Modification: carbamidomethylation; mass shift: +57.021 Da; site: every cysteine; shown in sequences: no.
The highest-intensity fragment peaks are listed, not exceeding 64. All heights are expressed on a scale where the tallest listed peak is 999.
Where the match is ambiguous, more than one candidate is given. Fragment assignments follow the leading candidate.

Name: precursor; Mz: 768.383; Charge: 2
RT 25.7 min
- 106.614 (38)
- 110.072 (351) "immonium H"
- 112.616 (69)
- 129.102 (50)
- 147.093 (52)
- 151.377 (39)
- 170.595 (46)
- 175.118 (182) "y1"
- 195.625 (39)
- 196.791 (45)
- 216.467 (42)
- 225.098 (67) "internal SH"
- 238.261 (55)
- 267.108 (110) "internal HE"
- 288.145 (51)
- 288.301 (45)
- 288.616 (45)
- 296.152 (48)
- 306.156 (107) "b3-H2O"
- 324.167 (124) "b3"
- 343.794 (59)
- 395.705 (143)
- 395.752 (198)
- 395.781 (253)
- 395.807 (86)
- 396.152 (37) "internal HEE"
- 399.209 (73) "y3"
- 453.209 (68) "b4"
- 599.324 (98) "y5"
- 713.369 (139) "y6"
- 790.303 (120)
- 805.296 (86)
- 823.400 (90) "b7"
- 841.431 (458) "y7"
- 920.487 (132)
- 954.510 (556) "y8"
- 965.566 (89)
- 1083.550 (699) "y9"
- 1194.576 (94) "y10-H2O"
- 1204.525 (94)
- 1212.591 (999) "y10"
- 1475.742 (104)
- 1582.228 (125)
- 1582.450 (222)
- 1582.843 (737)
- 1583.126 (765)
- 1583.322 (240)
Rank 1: VSHEELQNSLSHR (firm)
Modifications: none
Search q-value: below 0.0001
Source protein: Large ribosomal subunit protein eL6 (A0A5K4FBP0)
Location: 1135-1147
Taxon: Schistosoma mansoni
Residues whose order the peaks leave open: V1-H3, S9-L10, S11-H12

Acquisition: The sample was taken from Schistosoma mansoni. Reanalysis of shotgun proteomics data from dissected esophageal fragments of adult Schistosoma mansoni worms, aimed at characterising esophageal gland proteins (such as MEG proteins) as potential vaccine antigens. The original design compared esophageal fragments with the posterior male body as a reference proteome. Enzymatic digestion was performed using trypsin. Run on Q Exactive HF.